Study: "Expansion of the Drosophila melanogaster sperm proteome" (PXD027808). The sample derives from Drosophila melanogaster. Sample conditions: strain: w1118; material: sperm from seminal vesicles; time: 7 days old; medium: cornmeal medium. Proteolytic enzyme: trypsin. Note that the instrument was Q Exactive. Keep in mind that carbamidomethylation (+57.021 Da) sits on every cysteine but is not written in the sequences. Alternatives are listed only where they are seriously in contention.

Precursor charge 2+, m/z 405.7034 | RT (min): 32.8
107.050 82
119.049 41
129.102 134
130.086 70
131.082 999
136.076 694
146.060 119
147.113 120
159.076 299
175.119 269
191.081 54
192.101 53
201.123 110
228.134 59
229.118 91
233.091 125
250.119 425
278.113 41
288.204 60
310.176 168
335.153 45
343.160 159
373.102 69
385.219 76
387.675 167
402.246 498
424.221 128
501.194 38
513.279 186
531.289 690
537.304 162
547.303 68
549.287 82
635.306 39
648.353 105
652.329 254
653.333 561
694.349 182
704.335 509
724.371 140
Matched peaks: 147.113 = y1, 310.176 = y2, 424.221 = y3, 537.304 = y4, 652.329 = y5, 159.076 = b2, 129.102 = y1-H2O, 130.086 = y1-NH3, 635.306 = y5-NH3, 131.082 = a2, 343.160 = DLN internal, 136.076 = imm(Y)
Leading candidate: SADLNYK, very high, 99%
Precursor error: +0.4 ppm | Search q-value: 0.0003 | Source protein: MIP05510p (CG12973, Q9VP43) | Protein's organism: Drosophila melanogaster | Stretches of unproven order: S1-A2